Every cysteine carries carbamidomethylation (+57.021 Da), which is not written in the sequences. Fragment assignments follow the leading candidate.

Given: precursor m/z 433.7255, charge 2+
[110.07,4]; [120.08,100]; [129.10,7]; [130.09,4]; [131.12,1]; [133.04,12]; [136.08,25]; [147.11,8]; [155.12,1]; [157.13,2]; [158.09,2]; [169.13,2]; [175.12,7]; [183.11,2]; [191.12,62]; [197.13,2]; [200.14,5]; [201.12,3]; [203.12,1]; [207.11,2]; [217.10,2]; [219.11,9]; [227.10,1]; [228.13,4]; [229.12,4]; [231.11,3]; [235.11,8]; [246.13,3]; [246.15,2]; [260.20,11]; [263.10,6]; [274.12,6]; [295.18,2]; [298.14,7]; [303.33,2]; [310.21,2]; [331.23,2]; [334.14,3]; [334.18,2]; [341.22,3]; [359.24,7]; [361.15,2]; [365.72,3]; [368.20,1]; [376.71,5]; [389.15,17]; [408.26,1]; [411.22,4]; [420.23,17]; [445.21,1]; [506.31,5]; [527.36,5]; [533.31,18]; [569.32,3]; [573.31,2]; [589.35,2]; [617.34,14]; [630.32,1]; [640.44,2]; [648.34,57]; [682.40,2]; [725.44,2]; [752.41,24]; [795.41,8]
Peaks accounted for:
imm. F	120.08
a2	191.12
y5	648.34
y4	533.31
int. DLC	389.15
y3	420.23
imm. C(cam)	133.04
y2	260.20
b2	219.11
y6	795.41
y1	147.11
int. FD-CO	235.11
y1-H2O	129.10
int. LC	274.12
int. FD	263.10
y1-NH3	130.09
int. DL	229.12
int. DL-CO	201.12
int. LC-CO	246.13
b3	334.14
Candidates, best first:
1. AFDLCLK: 99%
PTMs: only the fixed ones | Formula: C39H63N9O11S | Theoretical neutral mass: 865.4368 Da | Mass error: -0.4 ppm | Matched intensity: 68% | Bonds covered: 6 of 6 | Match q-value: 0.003 | Observed mass: 865.436 Da | Residues the ladder does not order: none

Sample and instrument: Peptides were generated by digestion with trypsin. Acquired with HCD fragmentation.